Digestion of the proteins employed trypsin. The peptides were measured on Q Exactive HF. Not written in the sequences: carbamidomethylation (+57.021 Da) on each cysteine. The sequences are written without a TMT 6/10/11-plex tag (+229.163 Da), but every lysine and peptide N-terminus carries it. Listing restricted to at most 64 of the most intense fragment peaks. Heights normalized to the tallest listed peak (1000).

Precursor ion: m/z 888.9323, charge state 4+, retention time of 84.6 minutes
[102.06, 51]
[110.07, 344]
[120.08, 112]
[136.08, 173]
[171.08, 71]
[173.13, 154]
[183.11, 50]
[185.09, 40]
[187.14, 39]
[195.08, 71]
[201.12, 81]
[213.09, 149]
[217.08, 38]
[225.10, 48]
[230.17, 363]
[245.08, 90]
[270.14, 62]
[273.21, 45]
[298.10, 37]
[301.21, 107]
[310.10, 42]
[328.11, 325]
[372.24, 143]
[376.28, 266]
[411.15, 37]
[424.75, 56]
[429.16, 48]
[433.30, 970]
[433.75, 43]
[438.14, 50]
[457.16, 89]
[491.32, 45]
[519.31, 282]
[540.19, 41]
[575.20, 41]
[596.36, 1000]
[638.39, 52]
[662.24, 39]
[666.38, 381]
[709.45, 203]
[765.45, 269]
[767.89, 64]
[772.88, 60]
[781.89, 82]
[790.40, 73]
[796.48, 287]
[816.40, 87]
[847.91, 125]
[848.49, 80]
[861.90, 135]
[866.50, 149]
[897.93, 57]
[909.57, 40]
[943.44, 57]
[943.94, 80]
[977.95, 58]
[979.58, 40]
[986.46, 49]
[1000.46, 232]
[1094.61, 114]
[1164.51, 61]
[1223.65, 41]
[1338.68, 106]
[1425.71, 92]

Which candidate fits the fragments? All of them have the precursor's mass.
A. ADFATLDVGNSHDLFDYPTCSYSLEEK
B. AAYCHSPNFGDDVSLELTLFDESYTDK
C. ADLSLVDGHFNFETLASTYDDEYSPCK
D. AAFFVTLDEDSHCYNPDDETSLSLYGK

Answer: D

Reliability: almost certain
Fragment assignments:
- 102.06: immonium E
- 110.07: immonium H
- 120.08: immonium F
- 136.08: immonium Y
- 173.13: internal VT-CO
- 183.11: internal VT-H2O
- 185.09: internal PD-CO
- 201.12: internal VT
- 213.09: internal PD
- 217.08: internal DE-CO
- 225.10: internal SH
- 230.17: tag ion
- 245.08: internal DE
- 273.21: a1+
- 298.10: internal HC
- 301.21: b1+
- 328.11: internal PDD
- 372.24: b2+
- 376.28: y1+
- 433.30: y2+
- 438.14: internal CYN
- 457.16: internal PDDE
- 491.32: a3+
- 519.31: b3+
- 575.20: internal HCYN
- 596.36: y3+
- 638.39: a4+
- 666.38: b4+
- 709.45: y4+
- 765.45: b5+
- 772.88: b12-H2O++
- 781.89: b12++
- 796.48: y5+
- 848.49: b6-H2O+
- 861.90: b13++
- 866.50: b6+
- 909.57: y6+
- 943.44: b14++
- 943.94: b14++ M+1
- 979.58: b7+
- 1000.46: b15++
- 1094.61: b8+
- 1223.65: b9+
- 1338.68: b10+
- 1425.71: b11+